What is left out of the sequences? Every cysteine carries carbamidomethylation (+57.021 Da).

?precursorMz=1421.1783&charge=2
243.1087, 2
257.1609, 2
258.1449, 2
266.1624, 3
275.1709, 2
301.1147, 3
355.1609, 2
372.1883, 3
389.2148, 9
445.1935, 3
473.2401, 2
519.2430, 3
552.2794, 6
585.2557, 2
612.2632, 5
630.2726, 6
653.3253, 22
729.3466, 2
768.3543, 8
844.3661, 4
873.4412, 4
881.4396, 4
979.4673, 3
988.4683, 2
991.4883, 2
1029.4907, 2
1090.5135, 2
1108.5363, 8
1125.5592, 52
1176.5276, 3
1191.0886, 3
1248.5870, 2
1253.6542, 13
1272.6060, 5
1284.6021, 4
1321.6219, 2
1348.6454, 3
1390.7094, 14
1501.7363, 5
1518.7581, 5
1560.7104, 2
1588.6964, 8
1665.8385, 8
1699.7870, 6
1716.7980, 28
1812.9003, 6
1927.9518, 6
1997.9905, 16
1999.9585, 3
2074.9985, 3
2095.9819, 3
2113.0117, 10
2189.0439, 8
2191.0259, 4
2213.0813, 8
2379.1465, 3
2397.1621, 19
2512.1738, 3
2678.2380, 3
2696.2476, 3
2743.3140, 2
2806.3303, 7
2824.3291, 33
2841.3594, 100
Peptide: VTEDGQVDANFFQHKPFLDTYNQK (0.99)
Modifications: none; Calculated mass: 2840.3406 Da; Explained intensity: 79%; Backbone bonds with an ion: 17 of 23; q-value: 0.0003; Precursor neutral mass: 2840.342 Da
Fragment matches: parent at 2841.3594; y9 at 1125.5592; b15 at 1716.7980; y5 at 653.3253; y20 at 2397.1621; y16 at 1997.9905; y11 at 1390.7094; y10 at 1253.6542; y17 at 2113.0117; y3 at 389.2148; y6 at 768.3543; b14 at 1588.6964; b19 at 2189.0439; y13 at 1665.8385; y9-NH3 at 1108.5363; y14 at 1812.9003; b6 at 630.2726; b15-NH3 at 1699.7870; y4 at 552.2794; b6-H2O at 612.2632; y12-NH3 at 1501.7363; y12 at 1518.7581; y7 at 881.4396; b8 at 844.3661; internal HK at 266.1624; y3-NH3 at 372.1883; y21 at 2512.1738; y17-NH3 at 2095.9819; b11 at 1176.5276; b4 at 445.1935; internal DGQ at 301.1147; b23-NH3 at 2678.2380; y20-H2O at 2379.1465; b7 at 729.3466; a14 at 1560.7104; internal NQ at 243.1087; internal PFLD at 473.2401; y2 at 275.1709; y2-NH3 at 258.1449; y2-H2O at 257.1609

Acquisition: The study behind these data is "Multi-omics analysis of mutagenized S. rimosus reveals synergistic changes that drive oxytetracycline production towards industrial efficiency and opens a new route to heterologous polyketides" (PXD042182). Taxon: Streptomyces rimosus subsp. rimosus. Recorded for this sample: material: cells. Protease: trypsin. The instrument was Q Exactive HF. Multiply charged fragments may be listed at their singly charged m/z, since the data were charge-deconvoluted.